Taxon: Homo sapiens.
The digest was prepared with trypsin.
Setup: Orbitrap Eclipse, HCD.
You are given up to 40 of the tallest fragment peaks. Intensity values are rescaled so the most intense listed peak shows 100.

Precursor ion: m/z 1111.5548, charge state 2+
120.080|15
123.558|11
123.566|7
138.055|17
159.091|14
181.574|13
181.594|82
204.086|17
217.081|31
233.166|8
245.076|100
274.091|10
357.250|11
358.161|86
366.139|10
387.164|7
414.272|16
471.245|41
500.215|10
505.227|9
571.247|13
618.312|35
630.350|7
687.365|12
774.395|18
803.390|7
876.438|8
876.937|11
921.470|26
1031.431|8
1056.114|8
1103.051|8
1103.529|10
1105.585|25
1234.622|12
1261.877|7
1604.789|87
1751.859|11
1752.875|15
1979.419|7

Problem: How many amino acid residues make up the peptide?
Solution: 20 residues.

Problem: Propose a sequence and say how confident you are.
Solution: DELLFPSWEALFSGSEGPLK (secure, 99%)

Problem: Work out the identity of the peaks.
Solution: 357.25 is y3 | 414.27 is y4 | 630.35 is y6 | 687.37 is y7 | 774.40 is y8 | 921.47 is y9 | 1105.59 is y11 | 1234.62 is y12 | 1604.79 is y15 | 1751.86 is y16 | 876.44 is y16++ | 245.08 is b2 | 358.16 is b3 | 471.25 is b4 | 618.31 is b5 | 217.08 is a2 | 1103.05 is precursor-NH3++ | 387.16 is int WEA | 500.22 is int PSWE | 571.25 is int PSWEA | 120.08 is imm(F) | 159.09 is imm(W) | 876.94 is y16++ iso1 | 1752.88 is y16 iso1

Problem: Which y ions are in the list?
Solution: y3, y4, y6, y7, y8, y9, y11, y12, y15 and y16.